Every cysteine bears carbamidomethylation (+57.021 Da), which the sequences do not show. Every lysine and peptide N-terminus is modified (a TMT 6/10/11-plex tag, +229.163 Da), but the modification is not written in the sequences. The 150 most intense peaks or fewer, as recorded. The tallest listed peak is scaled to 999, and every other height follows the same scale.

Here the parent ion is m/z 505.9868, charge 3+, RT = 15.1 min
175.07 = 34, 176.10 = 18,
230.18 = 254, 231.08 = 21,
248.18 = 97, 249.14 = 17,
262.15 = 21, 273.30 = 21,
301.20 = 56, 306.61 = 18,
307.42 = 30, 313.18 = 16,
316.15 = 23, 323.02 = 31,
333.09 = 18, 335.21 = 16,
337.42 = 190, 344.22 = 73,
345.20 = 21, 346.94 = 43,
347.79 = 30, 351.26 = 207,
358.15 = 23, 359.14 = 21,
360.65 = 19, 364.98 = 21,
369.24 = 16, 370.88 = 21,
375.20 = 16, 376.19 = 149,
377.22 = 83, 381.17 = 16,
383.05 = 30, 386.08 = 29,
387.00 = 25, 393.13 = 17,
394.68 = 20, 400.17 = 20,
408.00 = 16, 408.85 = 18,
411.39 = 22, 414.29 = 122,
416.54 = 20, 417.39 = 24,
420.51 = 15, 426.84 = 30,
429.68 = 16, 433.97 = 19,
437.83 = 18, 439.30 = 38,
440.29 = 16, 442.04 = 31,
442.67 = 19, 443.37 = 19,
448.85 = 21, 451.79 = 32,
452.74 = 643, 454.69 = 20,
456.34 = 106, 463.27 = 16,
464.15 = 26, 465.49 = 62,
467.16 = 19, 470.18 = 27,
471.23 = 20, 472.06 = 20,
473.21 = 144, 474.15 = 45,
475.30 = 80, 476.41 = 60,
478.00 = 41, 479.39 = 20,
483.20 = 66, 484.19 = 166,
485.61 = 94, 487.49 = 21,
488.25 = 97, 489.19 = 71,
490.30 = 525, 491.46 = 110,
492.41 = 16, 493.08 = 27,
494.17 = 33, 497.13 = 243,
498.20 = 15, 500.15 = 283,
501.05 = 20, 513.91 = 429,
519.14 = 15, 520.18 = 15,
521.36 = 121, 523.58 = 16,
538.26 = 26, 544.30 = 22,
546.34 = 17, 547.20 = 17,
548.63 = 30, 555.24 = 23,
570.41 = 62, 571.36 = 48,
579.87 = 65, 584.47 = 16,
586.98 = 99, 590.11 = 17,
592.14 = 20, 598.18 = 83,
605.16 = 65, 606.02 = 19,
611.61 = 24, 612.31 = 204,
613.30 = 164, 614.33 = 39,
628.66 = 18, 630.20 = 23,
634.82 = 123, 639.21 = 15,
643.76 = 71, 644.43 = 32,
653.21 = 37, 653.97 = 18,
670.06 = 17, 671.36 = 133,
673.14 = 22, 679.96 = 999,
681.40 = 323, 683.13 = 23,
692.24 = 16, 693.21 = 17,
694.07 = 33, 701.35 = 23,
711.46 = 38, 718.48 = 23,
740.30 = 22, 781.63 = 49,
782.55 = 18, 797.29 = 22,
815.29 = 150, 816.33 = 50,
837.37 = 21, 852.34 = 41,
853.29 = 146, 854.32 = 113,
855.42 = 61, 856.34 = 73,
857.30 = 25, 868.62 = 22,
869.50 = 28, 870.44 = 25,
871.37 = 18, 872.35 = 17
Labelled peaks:
- y2, 490.30
- b5(2+), 513.91
- parent-H2O(3+), 500.15
- b2(2+) or y4-NH3(2+), 351.26
- y5, 815.29
- y1, 376.19
- y2-NH3, 473.21
- y2+i, 491.46
- b4(2+), 456.34
- y6(2+), 586.98
- b1, 344.22
- y5+i, 816.33
- y2-NH3+i, 474.15
Plausible peptides:
  NKPLDNK	confident
Mods: only the fixed ones
Calculated mass: 1514.9389 Da
Share of listed intensity explained: 24%
Bond coverage: 5 of 6
Protein's organism: Homo sapiens
Precursor neutral mass: 1514.939 Da
Residues whose order the peaks leave open: P3-L4

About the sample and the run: Sample origin: Homo sapiens. The peptides come from proteins digested with trypsin. Fragmentation = CID. Expect fragment mass errors of up to 0.5 m/z.